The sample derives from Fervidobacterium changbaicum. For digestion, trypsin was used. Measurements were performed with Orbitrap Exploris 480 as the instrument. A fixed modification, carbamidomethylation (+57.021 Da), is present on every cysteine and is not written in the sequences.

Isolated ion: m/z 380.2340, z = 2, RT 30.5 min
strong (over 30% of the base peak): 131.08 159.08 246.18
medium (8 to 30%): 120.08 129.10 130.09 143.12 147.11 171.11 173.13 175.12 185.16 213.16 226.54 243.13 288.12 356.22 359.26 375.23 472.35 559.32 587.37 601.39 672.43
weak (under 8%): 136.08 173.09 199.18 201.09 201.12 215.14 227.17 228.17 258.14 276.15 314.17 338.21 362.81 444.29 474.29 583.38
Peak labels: y1 +K (147.11), y2 +V (246.18), y3 +I (359.26), y4 +L (472.35), y5 +E (601.39), y6 +A (672.43), b2 +SA (159.08), b3 +E (288.12), y1-H2O (129.10), y1-NH3 (130.09), y2-H2O (228.17), y5-H2O (583.38), a2 (131.08), internal-AE-CO (173.09), internal-IV-CO (185.16), internal-LI-CO (199.18), internal-AE (201.09), internal-IV (213.16), internal-EL-CO (215.14), internal-LI (227.17), internal-EL (243.13), internal-AEL (314.17), internal-ELI-H2O (338.21), internal-ELI (356.22)
Top candidate: SAELIVK (0.99)
PTMs: none
Theoretical neutral mass: 758.4538 Da
Error: -0.5 ppm
Share of listed intensity explained: 72%
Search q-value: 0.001
From protein: HD domain-containing protein (CBS1_06415, A0ABX5QST2)
Measured neutral mass: 758.453 Da
Residues whose order the peaks leave open: none